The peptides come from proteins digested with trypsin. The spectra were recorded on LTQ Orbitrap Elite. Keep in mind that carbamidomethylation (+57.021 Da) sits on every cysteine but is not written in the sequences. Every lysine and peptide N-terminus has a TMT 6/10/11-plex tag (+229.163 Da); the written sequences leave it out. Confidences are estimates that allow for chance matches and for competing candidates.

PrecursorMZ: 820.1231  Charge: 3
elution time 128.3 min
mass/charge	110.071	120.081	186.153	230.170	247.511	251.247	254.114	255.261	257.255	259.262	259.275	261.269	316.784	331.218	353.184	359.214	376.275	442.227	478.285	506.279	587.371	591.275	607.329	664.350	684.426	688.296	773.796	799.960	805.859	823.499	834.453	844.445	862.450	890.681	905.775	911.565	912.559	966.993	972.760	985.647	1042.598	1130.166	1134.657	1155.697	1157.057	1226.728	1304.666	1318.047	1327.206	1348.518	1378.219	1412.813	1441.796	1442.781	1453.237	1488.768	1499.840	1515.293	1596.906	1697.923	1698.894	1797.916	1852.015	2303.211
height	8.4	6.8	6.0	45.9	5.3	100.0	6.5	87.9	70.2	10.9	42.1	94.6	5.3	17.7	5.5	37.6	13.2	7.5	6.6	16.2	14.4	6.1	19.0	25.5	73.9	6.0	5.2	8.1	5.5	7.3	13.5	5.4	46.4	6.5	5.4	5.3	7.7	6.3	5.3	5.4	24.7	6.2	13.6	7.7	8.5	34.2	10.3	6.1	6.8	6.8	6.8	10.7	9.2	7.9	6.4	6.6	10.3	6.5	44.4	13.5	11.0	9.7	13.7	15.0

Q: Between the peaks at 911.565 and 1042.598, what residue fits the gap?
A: The gap equals 131.033 and corresponds to methionine (M), which has a residue mass of 131.040.

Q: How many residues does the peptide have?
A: The peptide has 19 residues.

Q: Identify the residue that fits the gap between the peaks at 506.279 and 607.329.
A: Peak-to-peak difference 101.050; matches threonine (T), residue mass 101.048.

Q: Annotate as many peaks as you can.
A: imm(F) at 120.08, intact tag at 230.17, a(1) at 331.22, internal GPTP at 353.18, b(1) at 359.21, y(1) at 376.28, internal PSSVA at 442.23, a(2) at 478.29, b(2) at 506.28, y(3) at 587.37, b(3) at 607.33, b(4) at 664.35, y(4) at 684.43, y(5)-NH3 at 823.50, a(6) at 834.45, b(6)-H2O at 844.45, b(6) at 862.45, y(6) at 911.57, y(7) at 1042.60, y(8) at 1155.70, y(9) at 1226.73, y(11) at 1412.81, y(12) at 1499.84, y(13) at 1596.91, y(16) at 1852.02

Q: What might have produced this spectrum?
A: {"EFTGPTPSSVAIMARPPNK": "near certain, 99%"}